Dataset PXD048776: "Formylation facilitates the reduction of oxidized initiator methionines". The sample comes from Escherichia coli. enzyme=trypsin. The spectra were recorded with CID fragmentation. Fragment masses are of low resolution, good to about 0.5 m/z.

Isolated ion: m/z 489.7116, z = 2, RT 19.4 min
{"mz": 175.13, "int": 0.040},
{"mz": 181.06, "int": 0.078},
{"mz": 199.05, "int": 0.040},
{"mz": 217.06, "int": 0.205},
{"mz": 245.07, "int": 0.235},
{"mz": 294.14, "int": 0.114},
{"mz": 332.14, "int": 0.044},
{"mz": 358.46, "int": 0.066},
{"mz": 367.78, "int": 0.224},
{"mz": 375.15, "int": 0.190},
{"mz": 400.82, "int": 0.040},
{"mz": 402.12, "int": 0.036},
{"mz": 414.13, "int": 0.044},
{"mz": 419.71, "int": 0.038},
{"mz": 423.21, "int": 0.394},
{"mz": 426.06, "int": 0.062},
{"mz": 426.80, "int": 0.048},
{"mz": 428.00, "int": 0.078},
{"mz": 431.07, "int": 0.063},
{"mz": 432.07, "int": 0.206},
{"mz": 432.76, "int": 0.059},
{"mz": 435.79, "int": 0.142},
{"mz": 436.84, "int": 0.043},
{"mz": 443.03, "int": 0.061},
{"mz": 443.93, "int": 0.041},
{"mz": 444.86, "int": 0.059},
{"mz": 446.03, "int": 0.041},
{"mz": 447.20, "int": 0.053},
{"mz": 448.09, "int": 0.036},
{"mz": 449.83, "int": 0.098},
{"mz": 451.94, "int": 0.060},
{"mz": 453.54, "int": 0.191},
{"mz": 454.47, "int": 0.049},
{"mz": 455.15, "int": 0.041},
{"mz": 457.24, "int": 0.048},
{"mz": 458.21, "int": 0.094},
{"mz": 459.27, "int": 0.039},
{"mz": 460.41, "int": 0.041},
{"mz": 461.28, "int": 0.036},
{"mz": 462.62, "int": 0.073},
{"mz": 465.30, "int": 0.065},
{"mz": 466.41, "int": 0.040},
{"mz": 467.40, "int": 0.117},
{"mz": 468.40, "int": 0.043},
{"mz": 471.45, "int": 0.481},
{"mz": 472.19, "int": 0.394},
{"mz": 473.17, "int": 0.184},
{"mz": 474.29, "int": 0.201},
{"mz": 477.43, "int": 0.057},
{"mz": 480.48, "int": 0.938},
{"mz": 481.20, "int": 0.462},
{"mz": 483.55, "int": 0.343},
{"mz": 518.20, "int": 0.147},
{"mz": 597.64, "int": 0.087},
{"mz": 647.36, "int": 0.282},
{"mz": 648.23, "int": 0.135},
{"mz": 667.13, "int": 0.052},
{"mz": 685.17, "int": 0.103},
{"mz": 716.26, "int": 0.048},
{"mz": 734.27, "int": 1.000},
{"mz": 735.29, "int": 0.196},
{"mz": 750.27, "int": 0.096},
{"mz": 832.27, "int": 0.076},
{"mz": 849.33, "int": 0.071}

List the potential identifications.
DESESHFK
Posterior probability: 0.99

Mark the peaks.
{"734.27": "y6", "480.48": "precursor-H2O++", "423.21": "y7-H2O++", "647.36": "y5", "245.07": "b2", "367.78": "y6++", "432.07": "y7++", "217.06": "a2", "735.29": "y6 isotope", "518.20": "y4", "648.23": "y5 isotope", "294.14": "y2", "685.17": "b6", "832.27": "b7", "443.03": "b4-H2O", "667.13": "b6-H2O", "716.26": "y6-H2O", "332.14": "b3", "414.13": "y3-NH3"}